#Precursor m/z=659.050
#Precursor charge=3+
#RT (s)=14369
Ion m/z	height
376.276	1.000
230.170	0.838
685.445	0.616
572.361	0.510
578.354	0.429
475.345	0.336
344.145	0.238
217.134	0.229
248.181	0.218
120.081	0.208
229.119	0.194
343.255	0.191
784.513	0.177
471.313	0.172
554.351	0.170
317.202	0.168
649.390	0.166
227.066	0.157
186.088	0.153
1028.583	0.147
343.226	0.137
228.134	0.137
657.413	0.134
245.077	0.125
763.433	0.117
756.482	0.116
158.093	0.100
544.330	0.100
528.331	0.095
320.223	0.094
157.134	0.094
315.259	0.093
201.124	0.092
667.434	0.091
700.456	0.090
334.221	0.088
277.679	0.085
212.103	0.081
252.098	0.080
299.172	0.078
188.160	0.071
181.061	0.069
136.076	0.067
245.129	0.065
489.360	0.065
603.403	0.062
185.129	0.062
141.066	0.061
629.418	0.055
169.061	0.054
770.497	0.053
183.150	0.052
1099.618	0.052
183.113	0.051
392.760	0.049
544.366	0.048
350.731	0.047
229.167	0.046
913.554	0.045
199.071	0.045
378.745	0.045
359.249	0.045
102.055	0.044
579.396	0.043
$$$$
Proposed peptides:
  (+229.16)-IQTIVEDAINACVK(+229.16) (prob. 99%)
Mods: a TMT 6/10/11-plex tag on the N-terminus and a TMT 6/10/11-plex tag on K14 | Chemical formula: C81[13C]8H153N19[15N]2O26S | Calculated monoisotopic mass: 1974.1225 Da | Matched intensity: 70% | Observed mass: 1974.128 Da | Residues the ladder does not order: none
Ions assigned: [(102.055, "Imm-E"), (157.134, "int AI-28"), (158.093, "int NA-28"), (185.129, "int AI"), (186.088, "int NA"), (201.124, "int VE-28"), (227.066, "int ED-18"), (228.134, "int IN"), (229.119, "int VE"), (230.170, "whole tag"), (245.077, "int ED"), (299.172, "int AIN"), (315.259, "a1"), (343.255, "b1"), (344.145, "int VED"), (359.249, "y1-17"), (376.276, "y1"), (471.313, "b2"), (475.345, "y2"), (544.366, "a3"), (554.351, "b3-18"), (572.361, "b3"), (578.354, "y3"), (649.390, "y4"), (667.434, "b4-18"), (685.445, "b4"), (763.433, "y5"), (784.513, "b5"), (913.554, "b6"), (1028.583, "b7"), (1099.618, "b8")]

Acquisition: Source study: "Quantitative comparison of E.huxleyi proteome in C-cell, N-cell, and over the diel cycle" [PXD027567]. The sample derives from Emiliania huxleyi. Proteolysis: trypsin. MS instrument: Q Exactive HF | fragmentation: HCD.